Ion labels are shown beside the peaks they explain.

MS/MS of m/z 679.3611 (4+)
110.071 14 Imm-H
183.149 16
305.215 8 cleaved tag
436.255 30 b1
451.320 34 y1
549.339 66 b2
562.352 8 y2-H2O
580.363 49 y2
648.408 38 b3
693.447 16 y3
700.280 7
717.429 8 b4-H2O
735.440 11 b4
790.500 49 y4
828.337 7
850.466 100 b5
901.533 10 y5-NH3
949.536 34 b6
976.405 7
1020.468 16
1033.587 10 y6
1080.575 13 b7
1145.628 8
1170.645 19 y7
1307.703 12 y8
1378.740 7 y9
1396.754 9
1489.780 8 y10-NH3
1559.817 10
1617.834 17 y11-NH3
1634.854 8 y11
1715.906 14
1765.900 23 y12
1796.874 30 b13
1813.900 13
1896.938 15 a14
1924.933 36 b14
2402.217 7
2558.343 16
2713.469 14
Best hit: (+304.21)-MIVSDVMQQAHHDQPLEK(+304.21)
Posterior probability: 99%
Other possibilities: none
Elemental formula: C105[13C]14H194N28[15N]4O35S2; Calculated mass: 2713.4177 Da; Error: -0.9 ppm; Matched intensity: 82%; Bonds covered: 16 of 17; Observed mass: 2713.415 Da; Residues whose order the peaks leave open: none

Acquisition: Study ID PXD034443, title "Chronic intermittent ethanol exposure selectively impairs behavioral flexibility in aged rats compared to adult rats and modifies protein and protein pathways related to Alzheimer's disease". Species of origin: Rattus norvegicus. Experimental condition: material: hippocampus; time: young adult (8 weeks old at start); tmt mix: ethanol gavage and water gavage rats; fraction: 2. The proteins had been digested by trypsin. Data were collected on Q Exactive HF.